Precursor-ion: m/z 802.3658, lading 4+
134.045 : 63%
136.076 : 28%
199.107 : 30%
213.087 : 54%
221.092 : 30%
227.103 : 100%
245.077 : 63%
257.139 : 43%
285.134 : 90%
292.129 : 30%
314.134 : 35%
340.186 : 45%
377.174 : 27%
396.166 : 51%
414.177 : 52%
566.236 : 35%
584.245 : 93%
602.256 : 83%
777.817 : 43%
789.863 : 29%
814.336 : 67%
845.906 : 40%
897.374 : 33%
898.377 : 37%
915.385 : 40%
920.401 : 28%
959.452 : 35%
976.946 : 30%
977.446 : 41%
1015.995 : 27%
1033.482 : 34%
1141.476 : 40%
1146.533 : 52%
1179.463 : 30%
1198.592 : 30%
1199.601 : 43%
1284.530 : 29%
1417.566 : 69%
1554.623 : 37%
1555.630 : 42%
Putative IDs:
1) HFESTPDTPEIIATIHGEGYRFC(cam)GDLED, probability 0.90
PTMs: carbamidomethylation on C23
Monoisotopic mass: 3205.4299 Da
Explained intensity: 80%
Bond coverage: 11 of 27
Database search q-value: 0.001
Protein match: Aerobic respiration control protein ArcA (arcA, P0A9Q3)
Location: 211-238
Protein's organism: Escherichia coli
Residues whose order the peaks leave open: H1-F2, S4-T5, P6-D7, P9-E10, A13-I15, G17-E27
Annotated peaks:
134.045 → y1 +D
1417.566 → y12
1554.623 → y13 +H
777.817 → y13 2+
920.401 → y16 2+ +ATI
976.946 → y17 2+ +I
1033.482 → y18 2+ +I
1146.533 → y20 2+ +PE
285.134 → b2 +HF
414.177 → b3 +E
602.256 → b5 +ST
814.336 → b7 +PD
915.385 → b8 +T
1141.476 → b10 +PE
245.077 → y2-H2O
396.166 → b3-H2O
584.245 → b5-H2O
897.374 → b8-H2O
257.139 → a2
199.107 → internal TP
213.087 → internal PD
221.092 → internal GY
227.103 → internal PE
314.134 → internal TPD
340.186 → internal PEI
136.076 → imm Y
898.377 → b8-H2O iso1
977.446 → y17 2+ iso1
1555.630 → y13 iso1

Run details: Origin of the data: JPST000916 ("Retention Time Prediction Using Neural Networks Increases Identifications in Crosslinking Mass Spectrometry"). The material is from Escherichia coli. E. coli K-12 lysate SEC-fractionated, crosslinked with DSS, pooled, reduced/alkylated, LysC/trypsin digested, SCX and hSAX fractionated; nano-RP C18 50 cm LC, Q Exactive HF (or Fusion Lumos), top10 stepped-HCD, precursors z=3-6. Sample conditions: material: Fanconi anaemia monoubiquitin ligase complex; extract: SCX fractionation; fraction: SCX 17. Peptides were produced with trypsin as the protease.